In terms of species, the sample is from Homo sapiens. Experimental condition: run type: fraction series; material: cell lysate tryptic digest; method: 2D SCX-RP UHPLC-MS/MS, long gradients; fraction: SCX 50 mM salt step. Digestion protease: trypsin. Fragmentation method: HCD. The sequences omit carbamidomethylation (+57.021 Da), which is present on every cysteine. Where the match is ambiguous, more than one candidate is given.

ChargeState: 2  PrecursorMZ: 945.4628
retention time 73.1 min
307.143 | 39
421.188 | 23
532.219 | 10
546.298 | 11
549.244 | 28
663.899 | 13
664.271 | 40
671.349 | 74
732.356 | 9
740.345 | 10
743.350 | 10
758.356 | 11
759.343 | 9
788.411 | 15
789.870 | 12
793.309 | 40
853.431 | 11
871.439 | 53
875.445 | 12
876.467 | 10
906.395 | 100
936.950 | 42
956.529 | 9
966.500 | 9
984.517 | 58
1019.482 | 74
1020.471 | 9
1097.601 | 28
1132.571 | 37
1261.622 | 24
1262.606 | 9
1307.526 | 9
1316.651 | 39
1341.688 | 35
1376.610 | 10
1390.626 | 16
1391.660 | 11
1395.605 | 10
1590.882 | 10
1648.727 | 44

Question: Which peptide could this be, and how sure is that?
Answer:
- KLEEEQ(+0.98)IILEDQNCK (99%)

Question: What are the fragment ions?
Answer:
307.143,y2
421.188,y3
549.244,y4
664.271,y5
793.309,y6
906.395,y7
1019.482,y8
1132.571,y9
1261.622,y10
1390.626,y11
1648.727,y13
758.356,b6
871.439,b7
984.517,b8
1097.601,b9
1341.688,b11
671.349,b11^2+
532.219,y4-NH3
740.345,b6-H2O
853.431,b7-H2O
966.500,b8-H2O
956.529,a8
936.950,precursor-NH3^2+

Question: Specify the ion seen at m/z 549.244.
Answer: m/z 549.244, ion y4, the last 4 residues (QNCK), charge 1+.

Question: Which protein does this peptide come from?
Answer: Myosin-9 (MYH9, P35579), residues 975 to 989.

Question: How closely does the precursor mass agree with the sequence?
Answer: A theoretical m/z of 945.4617 puts the error at +1.2 ppm.